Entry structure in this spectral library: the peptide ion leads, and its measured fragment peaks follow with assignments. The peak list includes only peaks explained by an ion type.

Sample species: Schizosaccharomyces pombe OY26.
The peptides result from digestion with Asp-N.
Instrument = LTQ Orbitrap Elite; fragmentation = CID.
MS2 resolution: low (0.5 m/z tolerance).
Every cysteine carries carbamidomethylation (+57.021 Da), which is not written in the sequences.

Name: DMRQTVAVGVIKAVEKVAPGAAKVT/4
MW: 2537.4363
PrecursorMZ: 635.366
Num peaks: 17
322.3 59 y7++
603.4 62 y19+++ or b17-H2O+++
609.3 28 b17+++
643.4 66 y7
644.4 37 y7 isotope
685.0 29 y14++
714.4 31 y8
731.5 60 b6
774.4 100 b23+++ or a7
802.5 45 b7
819.5 28 y17++
863.8 64 b16++
901.6 29 b8
913.4 54 b17++
948.5 47 b18++
958.6 29 b9
1057.6 28 b10
Chance of being right: 99%